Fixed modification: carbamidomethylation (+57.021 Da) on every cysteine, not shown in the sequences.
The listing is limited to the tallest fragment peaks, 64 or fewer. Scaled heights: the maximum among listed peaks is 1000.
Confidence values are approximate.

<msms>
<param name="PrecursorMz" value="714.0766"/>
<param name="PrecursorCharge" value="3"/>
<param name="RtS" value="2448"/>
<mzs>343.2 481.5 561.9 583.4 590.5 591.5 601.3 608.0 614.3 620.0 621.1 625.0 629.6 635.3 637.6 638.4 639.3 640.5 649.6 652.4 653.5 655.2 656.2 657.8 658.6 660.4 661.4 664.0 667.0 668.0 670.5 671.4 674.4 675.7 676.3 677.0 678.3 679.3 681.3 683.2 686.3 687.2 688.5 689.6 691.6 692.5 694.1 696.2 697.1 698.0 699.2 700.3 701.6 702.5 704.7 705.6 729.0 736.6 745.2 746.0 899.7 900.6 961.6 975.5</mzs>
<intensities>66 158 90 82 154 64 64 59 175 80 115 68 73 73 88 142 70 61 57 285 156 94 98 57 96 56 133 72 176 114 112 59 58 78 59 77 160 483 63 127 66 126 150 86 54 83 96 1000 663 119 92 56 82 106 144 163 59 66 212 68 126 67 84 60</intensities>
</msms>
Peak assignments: y3 (343.2), y9^2 (481.5), b9^2 (561.9), y11^2 (583.4), b10^2 (590.5), y6 (652.4), y6 13C (653.5), b12-H2O^2 (679.3), b12^2 (688.5), y13^2 (704.7), b13^2 (745.2), b16^2 (899.7), y9 (961.6), b8 (975.5)
Ranked matches:
- TKVM(+15.99)QEEIFGPVLPIVPVK (0.90)
Mods: oxidation on M4; Explained intensity: 28%; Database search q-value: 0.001; Neutral mass: 2139.208 Da

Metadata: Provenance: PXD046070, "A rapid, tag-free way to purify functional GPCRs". The origin of the sample is Chlorocebus aethiops. Sample details: material: affinity-purified beta2 adrenergic receptor fractions, gel band; treatment: Galpha C-terminal peptide affinity purification. Protease used: trypsin. How were the spectra acquired? On Orbitrap Fusion, using CID. Fragment m/z values are accurate only to about 0.5.